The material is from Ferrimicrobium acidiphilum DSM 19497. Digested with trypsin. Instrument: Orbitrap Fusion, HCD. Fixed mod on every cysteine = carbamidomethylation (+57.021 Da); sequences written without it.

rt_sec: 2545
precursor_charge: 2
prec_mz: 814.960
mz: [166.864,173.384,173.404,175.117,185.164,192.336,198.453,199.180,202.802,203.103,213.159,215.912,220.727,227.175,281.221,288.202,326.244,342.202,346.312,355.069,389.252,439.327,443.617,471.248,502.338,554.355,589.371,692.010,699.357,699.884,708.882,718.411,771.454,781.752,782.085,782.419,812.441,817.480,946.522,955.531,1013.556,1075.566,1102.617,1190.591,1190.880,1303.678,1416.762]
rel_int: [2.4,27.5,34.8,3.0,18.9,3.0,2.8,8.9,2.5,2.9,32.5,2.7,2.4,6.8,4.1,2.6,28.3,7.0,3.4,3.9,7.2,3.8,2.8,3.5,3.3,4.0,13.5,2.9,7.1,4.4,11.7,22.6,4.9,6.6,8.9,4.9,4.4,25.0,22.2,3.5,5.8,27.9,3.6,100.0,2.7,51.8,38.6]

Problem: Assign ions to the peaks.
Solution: 175.117 y1 | 185.164 a2 | 199.180 int(LL-28) | 213.159 b2 | 227.175 int(LL) | 288.202 y2 | 326.244 b3 | 342.202 int(LLD) | 389.252 y3 | 439.327 b4 | 471.248 int(LLDE) | 502.338 y4 | 554.355 b5 | 589.371 y5 | 699.884 y12-18^2 | 708.882 y12^2 | 718.411 y6 | 812.441 b7 | 817.480 y7 | 946.522 y8 | 1075.566 y9 | 1190.591 y10 | 1303.678 y11 | 1416.762 y12

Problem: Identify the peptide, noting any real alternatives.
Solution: {"LVLLDEEVESLTLR": 0.99}

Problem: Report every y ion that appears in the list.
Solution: y1, y2, y3, y4, y5, y6, y7, y8, y9, y10, y11 and y12.

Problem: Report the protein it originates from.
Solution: ATP synthase epsilon chain (atpC, A0A0D8FWQ8), residues 15 to 28.